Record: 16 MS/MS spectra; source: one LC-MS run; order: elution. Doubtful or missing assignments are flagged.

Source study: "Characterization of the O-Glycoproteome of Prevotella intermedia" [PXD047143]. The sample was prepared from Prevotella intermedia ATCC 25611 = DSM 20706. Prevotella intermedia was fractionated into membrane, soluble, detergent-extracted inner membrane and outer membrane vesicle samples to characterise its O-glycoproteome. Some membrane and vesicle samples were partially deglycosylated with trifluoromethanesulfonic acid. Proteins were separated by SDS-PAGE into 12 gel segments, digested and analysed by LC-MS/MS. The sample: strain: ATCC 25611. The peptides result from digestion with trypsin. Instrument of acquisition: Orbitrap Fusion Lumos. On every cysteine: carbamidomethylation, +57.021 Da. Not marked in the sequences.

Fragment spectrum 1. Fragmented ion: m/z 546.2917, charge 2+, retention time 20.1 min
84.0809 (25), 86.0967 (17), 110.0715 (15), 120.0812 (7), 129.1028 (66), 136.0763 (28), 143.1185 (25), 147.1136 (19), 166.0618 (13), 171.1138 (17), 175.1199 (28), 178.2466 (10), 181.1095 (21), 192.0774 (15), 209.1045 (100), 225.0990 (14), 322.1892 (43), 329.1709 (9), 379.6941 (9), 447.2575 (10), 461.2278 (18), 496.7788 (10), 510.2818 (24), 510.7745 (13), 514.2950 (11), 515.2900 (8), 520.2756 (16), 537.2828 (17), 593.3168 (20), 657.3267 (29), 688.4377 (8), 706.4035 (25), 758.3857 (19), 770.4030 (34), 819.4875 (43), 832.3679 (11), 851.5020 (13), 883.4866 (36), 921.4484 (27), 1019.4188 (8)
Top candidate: AHLIM[+15.9949]PTHR (99%)
Monoisotopic mass: 1090.5706 Da
Organism: Prevotella intermedia
Fragment annotation: 209.1045 [b2] | 819.4875 [y7-CH4SO] | 322.1892 [b3] | 883.4866 [y7] | 770.4030 [y6] | 175.1199 [y1] | 706.4035 [y6-CH4SO] | 510.2818 [y4] | 181.1095 [a2] | 593.3168 [y5-CH4SO] | 86.0967 [imm(L/I)] | 110.0715 [imm(H)] | 510.7745 [y8++] | 514.2950 [precursor-CH4SO++]

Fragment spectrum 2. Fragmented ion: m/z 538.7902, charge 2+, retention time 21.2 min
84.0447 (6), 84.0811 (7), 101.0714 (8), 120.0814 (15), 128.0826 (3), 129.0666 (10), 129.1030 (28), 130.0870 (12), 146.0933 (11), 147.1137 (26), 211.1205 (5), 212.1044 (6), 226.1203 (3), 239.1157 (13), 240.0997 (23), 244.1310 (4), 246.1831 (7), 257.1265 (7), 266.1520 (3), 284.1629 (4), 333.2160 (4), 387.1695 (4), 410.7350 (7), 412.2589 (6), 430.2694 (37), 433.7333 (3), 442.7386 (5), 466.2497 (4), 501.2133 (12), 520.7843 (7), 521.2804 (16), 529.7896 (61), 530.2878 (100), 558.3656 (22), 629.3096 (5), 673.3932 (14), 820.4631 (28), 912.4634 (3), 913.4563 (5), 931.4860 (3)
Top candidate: QQFDKPSVK (99%)
Monoisotopic mass: 1075.5662 Da
Organism: Prevotella intermedia
Fragment annotation: 529.7896 [precursor-H2O++] | 430.2694 [y4] | 820.4631 [y7] | 129.1030 [y1-H2O] | 147.1137 [y1] | 240.0997 [b2-NH3] | 558.3656 [y5] | 120.0814 [imm(F)] | 673.3932 [y6] | 239.1157 [b2-H2O] | 501.2133 [b4-H2O] | 130.0870 [y1-NH3] | 101.0714 [a1] | 84.0811 [imm(K-NH3)] | 246.1831 [y2] | 410.7350 [y7++] | 257.1265 [b2] | 412.2589 [y4-H2O] | 84.0447 [imm(Q-NH3)] | 913.4563 [b8-NH3] | 629.3096 [b5-H2O] | 466.2497 [y8-NH3++] | 333.2160 [y3] | 284.1629 [internal-PSV] | 244.1310 [internal-DK] | 387.1695 [b3-NH3] | 266.1520 [internal-PSV-H2O] | 912.4634 [b8-H2O]

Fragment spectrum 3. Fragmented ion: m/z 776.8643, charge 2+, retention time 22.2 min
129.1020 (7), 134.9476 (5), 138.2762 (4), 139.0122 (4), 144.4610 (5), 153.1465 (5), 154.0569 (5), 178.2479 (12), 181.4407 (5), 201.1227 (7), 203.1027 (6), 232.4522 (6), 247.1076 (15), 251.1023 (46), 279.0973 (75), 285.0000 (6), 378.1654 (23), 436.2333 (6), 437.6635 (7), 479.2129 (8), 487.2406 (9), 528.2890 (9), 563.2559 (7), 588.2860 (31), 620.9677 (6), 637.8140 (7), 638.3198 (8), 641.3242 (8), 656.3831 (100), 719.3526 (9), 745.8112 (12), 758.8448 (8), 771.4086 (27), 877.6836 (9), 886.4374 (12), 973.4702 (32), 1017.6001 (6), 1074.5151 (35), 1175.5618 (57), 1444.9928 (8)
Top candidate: DYVTTSDDPQQRK (99%)
Monoisotopic mass: 1551.7165 Da
Fragment annotation: 656.3831 [y5] | 279.0973 [b2] | 1175.5618 [y10] | 251.1023 [a2] | 1074.5151 [y9] | 973.4702 [y8] | 588.2860 [y10++] | 771.4086 [y6] | 378.1654 [b3] | 886.4374 [y7] | 719.3526 [y12++] | 487.2406 [y8++] | 479.2129 [b4] | 638.3198 [y11++ isotope] | 201.1227 [internal-VT] | 637.8140 [y11++] | 129.1020 [y1-H2O] | 203.1027 [internal-TT]

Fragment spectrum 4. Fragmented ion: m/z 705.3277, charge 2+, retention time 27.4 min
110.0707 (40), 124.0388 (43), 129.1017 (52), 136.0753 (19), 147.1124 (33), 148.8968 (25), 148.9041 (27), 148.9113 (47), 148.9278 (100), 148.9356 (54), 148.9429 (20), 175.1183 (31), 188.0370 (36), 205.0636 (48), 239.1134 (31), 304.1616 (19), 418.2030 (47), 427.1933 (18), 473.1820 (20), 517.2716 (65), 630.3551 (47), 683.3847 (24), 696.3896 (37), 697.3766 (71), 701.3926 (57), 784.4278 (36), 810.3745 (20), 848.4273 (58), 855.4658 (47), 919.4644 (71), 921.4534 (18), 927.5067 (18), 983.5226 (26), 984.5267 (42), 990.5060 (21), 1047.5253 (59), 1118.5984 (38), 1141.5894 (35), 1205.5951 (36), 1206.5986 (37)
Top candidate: GM[+15.9949]GTGAAM[+15.9949]AIVNER (99%)
Monoisotopic mass: 1408.6439 Da
Fragment annotation: 919.4644 [y8] | 517.2716 [y4] | 1047.5253 [y10] | 848.4273 [y7] | 701.3926 [y6] | 205.0636 [b2] | 630.3551 [y5] | 855.4658 [y8-CH4SO] | 418.2030 [y3] | 1206.5986 [y12 isotope] | 784.4278 [y7-CH4SO] | 1205.5951 [y12] | 1141.5894 [y12-CH4SO] | 175.1183 [y1] | 983.5226 [y10-CH4SO] | 683.3847 [y6-H2O] | 990.5060 [y9] | 473.1820 [b6-H2O] | 304.1616 [y2] | 427.1933 [b6-CH4SO]

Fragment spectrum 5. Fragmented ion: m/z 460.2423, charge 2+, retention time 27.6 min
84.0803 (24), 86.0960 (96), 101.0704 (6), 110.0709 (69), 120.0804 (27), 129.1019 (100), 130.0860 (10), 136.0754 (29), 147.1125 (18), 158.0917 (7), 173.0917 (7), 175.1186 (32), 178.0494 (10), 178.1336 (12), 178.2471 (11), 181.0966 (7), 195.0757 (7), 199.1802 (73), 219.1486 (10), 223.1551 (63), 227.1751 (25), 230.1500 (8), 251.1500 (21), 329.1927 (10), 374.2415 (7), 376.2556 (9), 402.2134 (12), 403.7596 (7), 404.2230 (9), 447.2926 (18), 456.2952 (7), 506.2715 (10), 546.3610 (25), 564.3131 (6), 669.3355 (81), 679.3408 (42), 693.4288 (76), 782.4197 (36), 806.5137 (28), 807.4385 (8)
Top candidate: HISYPFR (90%)
Monoisotopic mass: 918.4712 Da
Fragment annotation: 86.0960 [imm(L/I)] | 669.3355 [y5] | 110.0709 [imm(H)] | 223.1551 [a2] | 782.4197 [y6] | 175.1186 [y1] | 136.0754 [imm(Y)] | 120.0804 [imm(F)] | 251.1500 [b2] | 402.2134 [y3-NH3] | 158.0917 [y1-NH3]
Likely co-fragmented peptide: ILFVATKK/2 at m/z 460.30, with 147.1125 [y1] | 227.1751 [b2] | 374.2415 [b3] | 376.2556 [y3] | 447.2926 [y4] | 546.3610 [y5] | 693.4288 [y6] | 806.5137 [y7]

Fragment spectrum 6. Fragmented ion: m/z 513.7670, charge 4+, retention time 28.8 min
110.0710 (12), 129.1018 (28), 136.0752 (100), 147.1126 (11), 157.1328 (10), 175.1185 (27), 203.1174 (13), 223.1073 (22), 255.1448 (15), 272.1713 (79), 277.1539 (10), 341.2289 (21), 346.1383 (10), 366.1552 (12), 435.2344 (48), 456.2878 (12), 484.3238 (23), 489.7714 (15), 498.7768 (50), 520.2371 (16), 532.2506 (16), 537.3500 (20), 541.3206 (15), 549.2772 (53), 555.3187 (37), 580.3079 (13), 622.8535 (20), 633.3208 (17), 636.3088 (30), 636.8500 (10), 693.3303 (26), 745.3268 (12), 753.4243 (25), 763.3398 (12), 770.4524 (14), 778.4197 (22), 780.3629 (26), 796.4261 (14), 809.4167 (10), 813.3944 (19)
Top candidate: AIRPVTDKDIYSGSNYPR (99%)
Monoisotopic mass: 2051.0436 Da
Fragment annotation: 136.0752 [imm(Y)] | 272.1713 [y2] | 549.2772 [y4] | 498.7768 [b9++] | 435.2344 [y3] | 555.3187 [b10++] | 636.3088 [y5] | 175.1185 [y1] | 693.3303 [y6] | 780.3629 [y7] | 753.4243 [b7] | 341.2289 [b3] | 537.3500 [b5] | 532.2506 [y4-NH3] | 255.1448 [y2-NH3] | 489.7714 [b9-H2O++] | 763.3398 [y7-NH3] | 157.1328 [a2] | 809.4167 [b15++] | 277.1539 [internal-IY] | 636.8500 [b11++]

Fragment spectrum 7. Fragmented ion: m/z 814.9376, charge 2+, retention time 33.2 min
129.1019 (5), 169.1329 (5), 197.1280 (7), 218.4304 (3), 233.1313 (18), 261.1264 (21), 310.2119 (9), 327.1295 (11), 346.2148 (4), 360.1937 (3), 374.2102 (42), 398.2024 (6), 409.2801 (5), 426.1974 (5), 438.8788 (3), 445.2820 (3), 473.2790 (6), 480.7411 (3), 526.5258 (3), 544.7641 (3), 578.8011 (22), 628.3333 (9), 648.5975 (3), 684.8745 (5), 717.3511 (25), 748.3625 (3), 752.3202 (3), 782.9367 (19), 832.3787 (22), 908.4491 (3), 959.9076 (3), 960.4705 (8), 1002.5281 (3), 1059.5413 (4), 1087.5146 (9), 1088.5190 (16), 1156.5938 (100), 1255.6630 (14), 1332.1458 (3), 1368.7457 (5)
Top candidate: M[+15.9949]IIVPVKDGENIER (99%)
Monoisotopic mass: 1627.8603 Da
Organism: Prevotella intermedia
Fragment annotation: 1156.5938 [y10] | 374.2102 [b3] | 717.3511 [y6] | 578.8011 [y10++] | 832.3787 [y7] | 261.1264 [b2] | 782.9367 [precursor-CH4SO++] | 233.1313 [a2] | 1255.6630 [y11] | 310.2119 [b3-CH4SO] | 628.3333 [y11++] | 960.4705 [y8] | 197.1280 [b2-CH4SO] | 473.2790 [b4] | 409.2801 [b4-CH4SO] | 1368.7457 [y12] | 684.8745 [y12++] | 1059.5413 [y9] | 346.2148 [a3] | 445.2820 [a4] | 480.7411 [y8++]

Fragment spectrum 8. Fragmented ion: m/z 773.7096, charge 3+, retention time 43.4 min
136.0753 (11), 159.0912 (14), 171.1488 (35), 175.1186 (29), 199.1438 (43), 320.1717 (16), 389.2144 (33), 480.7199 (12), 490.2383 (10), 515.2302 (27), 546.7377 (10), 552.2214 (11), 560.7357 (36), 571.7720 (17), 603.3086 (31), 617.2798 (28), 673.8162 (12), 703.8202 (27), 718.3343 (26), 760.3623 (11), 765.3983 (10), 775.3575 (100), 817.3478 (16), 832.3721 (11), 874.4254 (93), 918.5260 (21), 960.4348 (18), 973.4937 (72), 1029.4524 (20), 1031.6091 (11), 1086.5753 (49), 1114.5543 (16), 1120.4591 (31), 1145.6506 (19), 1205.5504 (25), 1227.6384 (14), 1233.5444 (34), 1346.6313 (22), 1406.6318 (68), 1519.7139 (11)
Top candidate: WYRPDNQCIIVVGDVDVDR (99%)
Monoisotopic mass: 2318.1114 Da
Fragment annotation: 775.3575 [y7] | 874.4254 [y8] | 973.4937 [y9] | 1086.5753 [y10] | 199.1438 [internal-VV] | 560.7357 [b8++] | 171.1488 [internal-VV-CO] | 1233.5444 [b9] | 389.2144 [y3] | 603.3086 [b4] | 1120.4591 [b8] | 175.1186 [y1] | 617.2798 [b9++] | 718.3343 [b5] | 1205.5504 [a9] | 1346.6313 [b10] | 960.4348 [b7] | 320.1717 [internal-YR] | 159.0912 [imm(W)] | 480.7199 [b7++] | 673.8162 [b10++] | 832.3721 [b6] | 552.2214 [b8-NH3++] | 136.0753 [imm(Y)]

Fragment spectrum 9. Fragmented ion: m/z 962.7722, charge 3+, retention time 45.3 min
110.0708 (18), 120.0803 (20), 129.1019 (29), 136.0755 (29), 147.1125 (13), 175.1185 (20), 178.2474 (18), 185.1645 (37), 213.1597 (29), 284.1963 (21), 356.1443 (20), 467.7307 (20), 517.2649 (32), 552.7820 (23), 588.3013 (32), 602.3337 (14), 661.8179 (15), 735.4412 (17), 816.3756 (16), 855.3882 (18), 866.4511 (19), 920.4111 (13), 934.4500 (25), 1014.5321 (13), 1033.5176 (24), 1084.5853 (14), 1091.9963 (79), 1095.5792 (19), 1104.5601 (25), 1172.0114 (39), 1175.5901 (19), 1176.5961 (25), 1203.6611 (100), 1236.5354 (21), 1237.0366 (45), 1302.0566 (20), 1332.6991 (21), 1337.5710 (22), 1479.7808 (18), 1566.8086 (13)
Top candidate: VLAMECPFTEAEFENTGREELEER (90%)
Monoisotopic mass: 2885.2848 Da
Organism: Prevotella intermedia
Fragment annotation: 1091.9963 [y18++] | 1237.0366 [y20++ isotope] | 1172.0114 [y19++] | 185.1645 [a2] | 213.1597 [b2] | 1337.5710 [y22++] | 1236.5354 [y20++] | 284.1963 [b3] | 120.0803 [imm(F)] | 175.1185 [y1] | 1302.0566 [y21++]

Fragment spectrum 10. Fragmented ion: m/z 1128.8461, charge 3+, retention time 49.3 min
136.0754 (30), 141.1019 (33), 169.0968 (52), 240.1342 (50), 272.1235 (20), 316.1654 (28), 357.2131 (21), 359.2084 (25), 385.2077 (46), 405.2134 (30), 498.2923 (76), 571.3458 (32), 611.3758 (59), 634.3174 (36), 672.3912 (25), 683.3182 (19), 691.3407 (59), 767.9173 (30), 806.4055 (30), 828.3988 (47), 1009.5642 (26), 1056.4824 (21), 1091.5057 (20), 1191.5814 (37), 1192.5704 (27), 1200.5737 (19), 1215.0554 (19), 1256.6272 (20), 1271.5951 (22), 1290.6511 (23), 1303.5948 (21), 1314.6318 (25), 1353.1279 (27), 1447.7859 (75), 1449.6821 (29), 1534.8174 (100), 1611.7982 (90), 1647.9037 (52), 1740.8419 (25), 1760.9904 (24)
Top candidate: APAFTEYLYM[+15.9949]AGDANSWSHSDILHGPAFDGK (60%)
Fragment annotation: 691.3407 [y7] | 169.0968 [b2] | 240.1342 [b3] | 828.3988 [y8] | 634.3174 [y6] | 141.1019 [a2] | 136.0754 [imm(Y)] | 316.1654 [internal-PAF] | 1091.5057 [y21++] | 1256.6272 [y12]
Likely co-fragmented peptide: GVDLLIISPNQVHSITPVIDK/2 at m/z 1129.64, with 272.1235 [b3] | 385.2077 [b4] | 498.2923 [b5] | 571.3458 [y5] | 611.3758 [b6] | 672.3912 [y6] | 1009.5642 [y9] | 1447.7859 [y13] | 1534.8174 [y14] | 1647.9037 [y15] | 1760.9904 [y16]

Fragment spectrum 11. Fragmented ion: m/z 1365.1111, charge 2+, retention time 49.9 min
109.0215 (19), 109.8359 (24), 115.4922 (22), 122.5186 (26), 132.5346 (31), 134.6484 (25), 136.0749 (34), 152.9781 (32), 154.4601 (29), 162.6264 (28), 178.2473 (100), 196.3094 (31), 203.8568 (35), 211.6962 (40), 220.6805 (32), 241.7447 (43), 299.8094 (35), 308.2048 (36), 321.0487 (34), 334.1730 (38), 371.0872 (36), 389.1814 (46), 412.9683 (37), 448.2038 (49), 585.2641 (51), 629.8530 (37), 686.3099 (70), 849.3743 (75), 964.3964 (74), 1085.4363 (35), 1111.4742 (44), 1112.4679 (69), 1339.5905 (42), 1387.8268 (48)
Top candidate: FSVYGVGFYNQENLFDYTHDEGK (90%)
Monoisotopic mass: 2728.2082 Da
Fragment annotation: 849.3743 [y7] | 964.3964 [y8] | 686.3099 [y6] | 585.2641 [y5] | 448.2038 [y4] | 1111.4742 [y9] | 334.1730 [b3] | 136.0749 [imm(Y)]

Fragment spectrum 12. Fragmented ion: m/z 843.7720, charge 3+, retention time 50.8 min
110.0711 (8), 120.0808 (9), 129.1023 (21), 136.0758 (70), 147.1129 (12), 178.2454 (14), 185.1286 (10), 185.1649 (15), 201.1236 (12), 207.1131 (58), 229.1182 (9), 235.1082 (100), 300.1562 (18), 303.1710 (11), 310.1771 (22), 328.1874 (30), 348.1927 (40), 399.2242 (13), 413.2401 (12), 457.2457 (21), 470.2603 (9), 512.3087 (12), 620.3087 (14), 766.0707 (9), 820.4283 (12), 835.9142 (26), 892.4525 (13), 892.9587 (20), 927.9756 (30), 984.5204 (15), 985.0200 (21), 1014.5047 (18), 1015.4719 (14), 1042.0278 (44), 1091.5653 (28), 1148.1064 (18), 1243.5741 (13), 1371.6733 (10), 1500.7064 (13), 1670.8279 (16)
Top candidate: YALVDLALGLEKNDGHSLYFYK (99%)
Monoisotopic mass: 2528.2951 Da
Fragment annotation: 235.1082 [b2] | 136.0758 [imm(Y)] | 207.1131 [a2] | 1042.0278 [y18++] | 348.1927 [b3] | 328.1874 [internal-LVD] | 927.9756 [y16++] | 1091.5653 [y19++] | 835.9142 [y14++] | 310.1771 [y2] | 985.0200 [y17++ isotope] | 457.2457 [y3] | 129.1023 [y1-H2O] | 892.9587 [y15++ isotope] | 1014.5047 [y8] | 300.1562 [internal-DLA] | 1148.1064 [y20++] | 1670.8279 [y14] | 984.5204 [y17++] | 620.3087 [y4] | 1243.5741 [y10] | 1500.7064 [y12] | 892.4525 [y15++] | 399.2242 [internal-ALVD] | 413.2401 [internal-DLAL] | 820.4283 [y6] | 147.1129 [y1] | 201.1236 [internal-SL] | 185.1286 [internal-AL] | 1371.6733 [y11] | 229.1182 [internal-DL] | 120.0808 [imm(F)] | 110.0711 [imm(H)]

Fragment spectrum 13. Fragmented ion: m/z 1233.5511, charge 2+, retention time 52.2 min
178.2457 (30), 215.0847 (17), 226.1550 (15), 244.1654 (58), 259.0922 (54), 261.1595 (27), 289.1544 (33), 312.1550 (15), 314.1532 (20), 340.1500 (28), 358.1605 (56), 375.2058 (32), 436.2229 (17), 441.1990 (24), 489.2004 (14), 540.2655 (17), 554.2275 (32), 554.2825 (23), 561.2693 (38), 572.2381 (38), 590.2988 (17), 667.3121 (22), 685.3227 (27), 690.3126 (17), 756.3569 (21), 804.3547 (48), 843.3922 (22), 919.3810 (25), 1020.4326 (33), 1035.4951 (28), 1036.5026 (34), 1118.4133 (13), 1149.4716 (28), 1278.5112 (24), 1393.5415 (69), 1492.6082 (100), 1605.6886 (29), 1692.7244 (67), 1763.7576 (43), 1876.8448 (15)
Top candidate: EEVMTLASIVDEETDNEGEMPK (99%)
Monoisotopic mass: 2465.0826 Da
Organism: Prevotella intermedia
Fragment annotation: 1492.6082 [y13] | 1393.5415 [y12] | 1692.7244 [y15] | 244.1654 [y2] | 358.1605 [b3] | 259.0922 [b2] | 804.3547 [y7] | 1763.7576 [y16] | 561.2693 [y5] | 572.2381 [b5-H2O] | 1020.4326 [y9] | 375.2058 [y3] | 1605.6886 [y14] | 340.1500 [b3-H2O] | 1149.4716 [y10] | 685.3227 [b6-H2O] | 919.3810 [y8] | 1278.5112 [y11] | 843.3922 [b8-H2O] | 756.3569 [b7-H2O] | 690.3126 [y6] | 1876.8448 [y17] | 226.1550 [y2-H2O] | 489.2004 [b4]

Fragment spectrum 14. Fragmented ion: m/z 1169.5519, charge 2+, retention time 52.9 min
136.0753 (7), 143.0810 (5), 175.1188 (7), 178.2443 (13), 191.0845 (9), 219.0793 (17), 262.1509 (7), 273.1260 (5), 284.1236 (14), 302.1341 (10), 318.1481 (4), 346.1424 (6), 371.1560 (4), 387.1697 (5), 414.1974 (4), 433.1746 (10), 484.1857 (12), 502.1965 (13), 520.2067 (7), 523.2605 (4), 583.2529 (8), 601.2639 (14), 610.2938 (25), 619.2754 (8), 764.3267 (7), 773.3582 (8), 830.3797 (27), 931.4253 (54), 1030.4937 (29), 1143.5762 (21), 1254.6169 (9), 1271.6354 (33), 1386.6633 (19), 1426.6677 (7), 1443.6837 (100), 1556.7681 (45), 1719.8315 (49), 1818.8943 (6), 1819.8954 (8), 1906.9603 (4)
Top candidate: SMVDSVYLGDQLVTGYSNFSR (99%)
Monoisotopic mass: 2337.0947 Da
Fragment annotation: 1443.6837 [y13] | 931.4253 [y8] | 1719.8315 [y15] | 1556.7681 [y14] | 1271.6354 [y11] | 1030.4937 [y9] | 830.3797 [y7] | 610.2938 [y5] | 1143.5762 [y10] | 1386.6633 [y12] | 219.0793 [b2] | 601.2639 [b6-H2O] | 284.1236 [internal-VDS-H2O] | 502.1965 [b5-H2O] | 433.1746 [b4] | 302.1341 [internal-VDS] | 191.0845 [a2] | 1254.6169 [y11-NH3] | 619.2754 [b6] | 1819.8954 [y16 isotope] | 773.3582 [y6] | 136.0753 [imm(Y)] | 175.1188 [y1] | 1426.6677 [y13-NH3] | 520.2067 [b5] | 262.1509 [y2] | 764.3267 [b7-H2O] | 346.1424 [internal-MVD] | 1818.8943 [y16] | 523.2605 [y4] | 318.1481 [b3] | 414.1974 [internal-LGDQ]

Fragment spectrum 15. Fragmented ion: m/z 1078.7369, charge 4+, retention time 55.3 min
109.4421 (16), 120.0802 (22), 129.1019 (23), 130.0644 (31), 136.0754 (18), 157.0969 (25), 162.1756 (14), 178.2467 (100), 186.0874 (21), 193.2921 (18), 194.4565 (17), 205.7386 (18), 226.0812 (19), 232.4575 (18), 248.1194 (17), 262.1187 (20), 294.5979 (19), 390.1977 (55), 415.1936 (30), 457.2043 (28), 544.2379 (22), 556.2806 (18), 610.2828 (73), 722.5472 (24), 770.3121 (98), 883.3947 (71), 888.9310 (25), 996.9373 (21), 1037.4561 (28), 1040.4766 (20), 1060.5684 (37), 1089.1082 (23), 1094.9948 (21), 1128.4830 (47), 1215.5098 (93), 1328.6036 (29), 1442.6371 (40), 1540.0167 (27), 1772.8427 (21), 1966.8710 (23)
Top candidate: VGANDSPTSQVDNDNKYW[+15.9949]IAQGQAM[+15.9949]FNLSNMLCGYNEK (75%) / VGANDSP[+15.9949]TSQVDNDNKYWIAQGQAM[+15.9949]FNLSNMLCGYNEK (15%)
The peaks do not settle the modification site.
Fragment annotation (best match): 770.3121 [y6] | 1215.5098 [y10] | 610.2828 [y5] | 883.3947 [y7] | 390.1977 [y3] | 1128.4830 [y9] | 1442.6371 [y12] | 1328.6036 [y11] | 457.2043 [b5] | 157.0969 [b2] | 129.1019 [a2] | 544.2379 [b6] | 120.0802 [imm(F)] | 186.0874 [internal-AN] | 996.9373 [y17++] | 262.1187 [internal-FN] | 136.0754 [imm(Y)]

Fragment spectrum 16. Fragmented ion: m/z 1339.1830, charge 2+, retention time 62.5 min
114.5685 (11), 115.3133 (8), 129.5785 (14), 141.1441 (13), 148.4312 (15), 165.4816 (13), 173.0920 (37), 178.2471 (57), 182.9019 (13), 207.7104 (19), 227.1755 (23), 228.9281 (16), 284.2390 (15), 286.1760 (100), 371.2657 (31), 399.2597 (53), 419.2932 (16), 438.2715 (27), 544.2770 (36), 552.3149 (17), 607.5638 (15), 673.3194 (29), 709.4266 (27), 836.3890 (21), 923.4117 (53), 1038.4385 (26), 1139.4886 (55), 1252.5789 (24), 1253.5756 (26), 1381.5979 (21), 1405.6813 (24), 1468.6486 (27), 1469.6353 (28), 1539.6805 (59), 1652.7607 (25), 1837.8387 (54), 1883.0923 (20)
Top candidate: TAIILGTGLGQLASEITDSYEFSYK (99%)
Monoisotopic mass: 2676.3534 Da
Fragment annotation: 286.1760 [b3] | 1539.6805 [y13] | 1139.4886 [y9] | 1837.8387 [y16] | 399.2597 [b4] | 923.4117 [y7] | 173.0920 [b2] | 544.2770 [y4] | 371.2657 [a4] | 673.3194 [y5] | 1468.6486 [y12] | 709.4266 [b8-H2O] | 1038.4385 [y8] | 1253.5756 [y10 isotope] | 1652.7607 [y14] | 1252.5789 [y10] | 227.1755 [internal-II] | 1381.5979 [y11] | 836.3890 [y6]